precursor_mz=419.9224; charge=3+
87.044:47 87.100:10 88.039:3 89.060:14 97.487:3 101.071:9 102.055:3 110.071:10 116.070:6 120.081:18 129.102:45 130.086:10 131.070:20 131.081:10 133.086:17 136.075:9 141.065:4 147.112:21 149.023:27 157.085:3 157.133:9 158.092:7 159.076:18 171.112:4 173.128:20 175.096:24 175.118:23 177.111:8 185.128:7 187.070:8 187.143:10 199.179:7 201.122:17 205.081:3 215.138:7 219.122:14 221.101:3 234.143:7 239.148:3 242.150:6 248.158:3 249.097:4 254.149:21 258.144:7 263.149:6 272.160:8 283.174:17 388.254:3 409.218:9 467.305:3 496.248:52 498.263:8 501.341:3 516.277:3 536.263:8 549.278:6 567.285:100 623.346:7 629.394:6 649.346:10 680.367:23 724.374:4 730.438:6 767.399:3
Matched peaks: 147.112 (y1); 388.254 (y3); 501.341 (y4); 629.394 (y5); 516.277 (b5); 129.102 (y1-H2O); 130.086 (y1-NH3); 258.144 (y2-NH3); 498.263 (b5-H2O); 101.071 (Q immonium)
Sequence: KASQTLQIIQK - 90%
Mods: none; Chemical formula: C55H100N16O17; Precursor error: +0.1 ppm; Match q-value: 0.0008; From protein: Protein transport protein SEC39 (SEC39, Q12745); Position in protein: 461-471; Stretches of unproven order: K1-T5, I9-Q10

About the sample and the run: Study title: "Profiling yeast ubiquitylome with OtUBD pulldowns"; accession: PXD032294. Origin (species): Saccharomyces cerevisiae. Digest: trypsin. The peptides were measured on Q Exactive.